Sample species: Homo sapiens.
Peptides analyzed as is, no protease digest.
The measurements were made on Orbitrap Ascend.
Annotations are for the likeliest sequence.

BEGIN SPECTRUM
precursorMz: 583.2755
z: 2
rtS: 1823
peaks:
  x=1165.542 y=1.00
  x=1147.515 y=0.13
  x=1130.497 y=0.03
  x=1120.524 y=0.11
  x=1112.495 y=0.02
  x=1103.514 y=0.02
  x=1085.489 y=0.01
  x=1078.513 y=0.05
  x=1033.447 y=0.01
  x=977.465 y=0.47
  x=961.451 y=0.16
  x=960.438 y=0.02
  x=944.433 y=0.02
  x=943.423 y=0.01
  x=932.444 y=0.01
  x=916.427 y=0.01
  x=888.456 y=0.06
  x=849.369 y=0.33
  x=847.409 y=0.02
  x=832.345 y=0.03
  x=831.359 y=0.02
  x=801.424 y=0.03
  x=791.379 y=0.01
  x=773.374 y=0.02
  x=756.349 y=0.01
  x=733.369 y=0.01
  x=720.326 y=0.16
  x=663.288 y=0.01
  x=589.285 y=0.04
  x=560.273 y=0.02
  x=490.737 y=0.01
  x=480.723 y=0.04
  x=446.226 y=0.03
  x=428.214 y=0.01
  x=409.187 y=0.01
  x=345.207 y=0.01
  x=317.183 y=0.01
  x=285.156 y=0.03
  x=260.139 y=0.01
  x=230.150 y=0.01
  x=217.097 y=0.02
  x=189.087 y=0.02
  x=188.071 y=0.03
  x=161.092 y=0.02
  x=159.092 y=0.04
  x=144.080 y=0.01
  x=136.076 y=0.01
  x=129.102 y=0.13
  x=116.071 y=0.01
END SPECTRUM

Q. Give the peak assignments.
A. 1165.542 parent, 977.465 y7, 849.369 y6, 720.326 y5, 961.451 b8, 1078.513 y8, 480.723 y7-NH3++, 159.092 immonium W, 589.285 y4, 446.226 b4, 832.345 y6-NH3, 847.409 b7, 161.092 a2, 960.438 y7-NH3, 189.087 b2, 831.359 y6-H2O, 944.433 b8-NH3, 733.369 b6, 428.214 b4-H2O, 230.150 int TK, 317.183 b3

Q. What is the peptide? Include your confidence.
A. {"STKEMRNNW": "99%"}

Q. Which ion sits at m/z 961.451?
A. Assignment for m/z 961.451: b8, i.e. the first 8 residues (STKEMRNN), charge 1+.

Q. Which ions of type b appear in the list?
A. b2, b3, b4, b6, b7 and b8.

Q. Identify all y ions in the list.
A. y4, y5, y6, y7 and y8.